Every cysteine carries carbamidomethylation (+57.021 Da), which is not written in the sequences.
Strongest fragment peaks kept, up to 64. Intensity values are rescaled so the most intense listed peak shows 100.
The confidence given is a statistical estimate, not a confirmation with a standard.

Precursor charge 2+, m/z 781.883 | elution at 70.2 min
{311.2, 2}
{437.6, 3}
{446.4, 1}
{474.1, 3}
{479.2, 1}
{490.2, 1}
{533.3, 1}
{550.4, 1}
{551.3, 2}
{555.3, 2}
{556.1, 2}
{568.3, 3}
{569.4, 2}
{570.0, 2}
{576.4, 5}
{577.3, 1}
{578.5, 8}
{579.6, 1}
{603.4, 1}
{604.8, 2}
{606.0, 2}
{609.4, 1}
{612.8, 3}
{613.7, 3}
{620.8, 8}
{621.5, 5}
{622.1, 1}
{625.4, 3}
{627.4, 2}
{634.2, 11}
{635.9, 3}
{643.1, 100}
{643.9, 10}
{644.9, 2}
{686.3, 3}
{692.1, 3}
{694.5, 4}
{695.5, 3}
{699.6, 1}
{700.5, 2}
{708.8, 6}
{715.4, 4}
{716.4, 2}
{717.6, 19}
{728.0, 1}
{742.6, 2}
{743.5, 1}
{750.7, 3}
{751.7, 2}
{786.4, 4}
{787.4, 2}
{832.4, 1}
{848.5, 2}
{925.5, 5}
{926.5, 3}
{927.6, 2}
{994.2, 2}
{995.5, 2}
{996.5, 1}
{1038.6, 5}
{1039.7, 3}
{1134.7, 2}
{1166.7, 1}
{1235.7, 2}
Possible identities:
1. YDTQLRAFRTYE - 99%
Mods: none; Calculated monoisotopic mass: 1561.7525 Da; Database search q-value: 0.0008; Source protein: Uncharacterized protein C458.02c (SPAC458.02c, Q9P3W6); Protein positions: 232-243; Observed mass: 1561.751 Da; Order taken from the database: T3-L5, R9-T10, Y11-E12
Marked peaks: 311.2 is y2, 568.3 is y4, 621.5 is b5, 634.2 is y10-H2O(2+), 643.1 is y10(2+), 700.5 is y11(2+), 715.4 is y5, 716.4 is y5 iso1, 786.4 is y6, 787.4 is y6 iso1, 848.5 is b7, 925.5 is y7-NH3, 926.5 is y7-NH3 iso1, 995.5 is b8, 996.5 is b8 iso1, 1038.6 is y8-NH3, 1039.7 is y8-NH3 iso1, 1134.7 is b9-NH3

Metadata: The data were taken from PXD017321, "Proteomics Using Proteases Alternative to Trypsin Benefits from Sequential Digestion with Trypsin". Species sampled: Schizosaccharomyces pombe OY26. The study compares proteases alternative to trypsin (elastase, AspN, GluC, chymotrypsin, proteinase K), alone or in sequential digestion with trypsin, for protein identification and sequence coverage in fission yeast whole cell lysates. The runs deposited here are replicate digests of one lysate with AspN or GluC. Experimental condition: strain: oy26; material: whole cell lysate; extract: in-gel digest with GluC. enzyme=Glu-C. The peptide ions were fragmented by CID; the mass spectrometer was LTQ Orbitrap Elite. Low-resolution MS/MS; allow 0.5 m/z on fragment masses.